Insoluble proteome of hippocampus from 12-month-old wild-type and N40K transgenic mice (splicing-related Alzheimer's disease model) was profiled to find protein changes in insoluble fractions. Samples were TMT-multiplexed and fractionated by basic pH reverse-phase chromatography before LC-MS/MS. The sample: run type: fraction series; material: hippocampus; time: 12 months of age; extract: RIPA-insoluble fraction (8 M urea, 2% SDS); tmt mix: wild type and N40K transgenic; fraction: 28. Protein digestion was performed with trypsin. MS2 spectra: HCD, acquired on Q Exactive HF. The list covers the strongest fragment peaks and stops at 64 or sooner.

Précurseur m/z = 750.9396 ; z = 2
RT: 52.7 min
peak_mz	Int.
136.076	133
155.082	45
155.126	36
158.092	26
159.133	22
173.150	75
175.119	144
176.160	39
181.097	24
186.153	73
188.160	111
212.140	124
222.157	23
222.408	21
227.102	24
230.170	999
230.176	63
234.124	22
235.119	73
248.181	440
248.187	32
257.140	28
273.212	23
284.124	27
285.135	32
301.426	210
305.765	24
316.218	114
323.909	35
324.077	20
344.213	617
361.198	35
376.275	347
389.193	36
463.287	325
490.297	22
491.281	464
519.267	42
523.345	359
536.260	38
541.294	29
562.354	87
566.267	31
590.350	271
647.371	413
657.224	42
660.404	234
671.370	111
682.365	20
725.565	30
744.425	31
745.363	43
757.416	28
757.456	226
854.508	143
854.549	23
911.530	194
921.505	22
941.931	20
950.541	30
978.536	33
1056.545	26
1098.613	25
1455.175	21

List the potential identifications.
[TMT6plex]-NFVGPPHFK[TMT6plex] (confidence 99%)

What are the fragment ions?
376.275 is y1 +K[TMT6plex], 523.345 is y2 +F, 660.404 is y3 +H, 757.456 is y4 +P, 854.508 is y5 +P, 911.530 is y6 +G, 344.213 is b1 +[TMT6plex]-N, 491.281 is b2 +F, 590.350 is b3 +V, 647.371 is b4 +G, 744.425 is b5 +P, 978.536 is b7 +PH, 316.218 is a1, 463.287 is a2, 562.354 is a3, 950.541 is a7, 155.082 is int(GP), 235.119 is int(PH), 257.140 is int(HF-CO), 285.135 is int(HF), 389.193 is int(GPPH), 230.170 is intact tag

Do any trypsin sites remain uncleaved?
No missed sites.

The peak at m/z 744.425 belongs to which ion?
The peak at m/z 744.425 comes from b5, that is, the first 5 residues (NFVGP), charge 1+.